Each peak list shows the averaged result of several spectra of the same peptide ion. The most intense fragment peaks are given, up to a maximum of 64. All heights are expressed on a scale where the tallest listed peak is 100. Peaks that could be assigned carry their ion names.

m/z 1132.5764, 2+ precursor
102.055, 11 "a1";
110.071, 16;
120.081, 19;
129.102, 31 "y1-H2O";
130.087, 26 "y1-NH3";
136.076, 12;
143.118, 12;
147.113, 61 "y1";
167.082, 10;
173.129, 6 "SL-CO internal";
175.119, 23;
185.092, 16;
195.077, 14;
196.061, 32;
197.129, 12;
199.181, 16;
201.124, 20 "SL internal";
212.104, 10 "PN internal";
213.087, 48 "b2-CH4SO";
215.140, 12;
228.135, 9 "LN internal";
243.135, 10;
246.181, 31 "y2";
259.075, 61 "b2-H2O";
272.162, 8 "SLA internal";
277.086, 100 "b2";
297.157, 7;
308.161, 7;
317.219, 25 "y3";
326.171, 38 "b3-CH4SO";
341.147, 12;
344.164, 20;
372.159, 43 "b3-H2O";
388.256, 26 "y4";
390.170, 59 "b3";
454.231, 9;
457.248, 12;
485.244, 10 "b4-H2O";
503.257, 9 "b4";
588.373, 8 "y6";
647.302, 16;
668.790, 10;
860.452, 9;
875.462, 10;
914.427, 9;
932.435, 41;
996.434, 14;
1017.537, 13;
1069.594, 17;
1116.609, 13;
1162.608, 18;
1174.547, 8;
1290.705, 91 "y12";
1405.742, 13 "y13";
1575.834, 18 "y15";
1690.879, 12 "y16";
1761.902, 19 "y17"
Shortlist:
1. EM[+15.9949]LIADGIDPNELLNSLAAVK with a sodium ion in place of a proton (+21.982 Da); the site is not settled (confident)
Protein's organism: Escherichia coli

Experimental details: The biological material was derived from Escherichia coli. For these spectra the fragmentation method was HCD.